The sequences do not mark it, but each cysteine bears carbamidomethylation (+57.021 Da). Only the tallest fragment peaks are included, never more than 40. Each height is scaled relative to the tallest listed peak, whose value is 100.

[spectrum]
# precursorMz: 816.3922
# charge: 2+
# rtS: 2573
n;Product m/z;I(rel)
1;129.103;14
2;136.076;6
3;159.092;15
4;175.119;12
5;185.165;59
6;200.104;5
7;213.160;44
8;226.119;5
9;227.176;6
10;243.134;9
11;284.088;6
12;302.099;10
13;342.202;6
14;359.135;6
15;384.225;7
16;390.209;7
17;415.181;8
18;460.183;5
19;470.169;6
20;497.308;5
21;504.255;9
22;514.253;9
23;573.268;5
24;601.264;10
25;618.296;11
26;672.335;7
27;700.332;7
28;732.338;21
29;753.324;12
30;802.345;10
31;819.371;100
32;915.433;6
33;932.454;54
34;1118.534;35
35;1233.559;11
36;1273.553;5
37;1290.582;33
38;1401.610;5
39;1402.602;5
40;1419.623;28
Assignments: y1 = 175.119, y3 = 390.209, y4 = 504.255, y5 = 618.296, y6 = 732.338, y7 = 819.371, y8 = 932.454, y9 = 1118.534, y10 = 1233.559, y11 = 1290.582, y12 = 1419.623, b2 = 213.160, b3 = 342.202, b5 = 514.253, b6 = 700.332, y5-NH3 = 601.264, y7-NH3 = 802.345, y8-NH3 = 915.433, y11-NH3 = 1273.553, y12-H2O = 1401.610, y12-NH3 = 1402.602, a2 = 185.165, a6 = 672.335, int LE = 243.134, int EGD-H2O = 284.088, int EGD = 302.099, int GDW = 359.135, int LEGD = 415.181, immonium W = 159.092
What it could be:
1. VLEGDWLSNNNSQR [0.99]
PTMs: none | Elemental formula: C68H106N22O25 | Error: -0.1 ppm | Matched intensity: 88% | Cleavages seen: 11 of 13 | Cleavage: one end was not made by the enzyme | Order not shown by the fragments: V1-L2, S12-Q13

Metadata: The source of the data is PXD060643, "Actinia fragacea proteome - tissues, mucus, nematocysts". Material from Actinia fragacea was analysed. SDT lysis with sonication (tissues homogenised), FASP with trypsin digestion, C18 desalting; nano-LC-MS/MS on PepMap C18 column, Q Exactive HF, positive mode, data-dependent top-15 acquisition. The sample: extract: SDT buffer protein extract, trypsin digest. Proteolysis: trypsin. Setup: Q Exactive HF, HCD.